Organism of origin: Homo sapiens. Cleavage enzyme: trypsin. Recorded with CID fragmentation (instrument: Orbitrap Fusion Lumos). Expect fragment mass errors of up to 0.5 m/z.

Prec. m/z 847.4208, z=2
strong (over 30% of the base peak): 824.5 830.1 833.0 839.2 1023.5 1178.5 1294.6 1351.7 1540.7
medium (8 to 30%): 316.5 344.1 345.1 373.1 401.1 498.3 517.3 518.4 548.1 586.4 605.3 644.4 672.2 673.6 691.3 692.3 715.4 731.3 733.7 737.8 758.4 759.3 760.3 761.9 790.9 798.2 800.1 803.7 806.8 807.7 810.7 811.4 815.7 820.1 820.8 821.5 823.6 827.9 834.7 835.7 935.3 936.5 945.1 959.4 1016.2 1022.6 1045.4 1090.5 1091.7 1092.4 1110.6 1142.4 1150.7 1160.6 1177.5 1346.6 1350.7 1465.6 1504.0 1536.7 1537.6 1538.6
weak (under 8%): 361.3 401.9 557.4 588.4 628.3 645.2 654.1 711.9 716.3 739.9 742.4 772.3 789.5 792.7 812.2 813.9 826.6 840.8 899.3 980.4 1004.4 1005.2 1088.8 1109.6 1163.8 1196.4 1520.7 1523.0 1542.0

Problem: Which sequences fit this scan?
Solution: (+229.16)-NGPSSSPFSSPASSR (firm)

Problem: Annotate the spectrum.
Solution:
b10-NH3 1160.6
y5 517.3
b6 759.3
y9 935.3
y10 1022.6
b5 672.2
b6 13C 760.3
b2 401.1
b9 1090.5
b10 1177.5
a2 373.1
b1 344.1
y5 13C 518.4
y7 691.3
b3 498.3
a6 731.3
a5 644.4
y14 1350.7
y10-H2O 1004.4
y11 1109.6
b6-NH3 742.4
a4 557.4
y12 1196.4

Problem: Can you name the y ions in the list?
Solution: y5, y7, y9, y10, y11, y12 and y14.

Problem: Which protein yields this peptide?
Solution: Nuclear envelope pore membrane protein POM 121 (POM121, Q96HA1), residues 430 to 444; it is shared, with other genes numbering 2.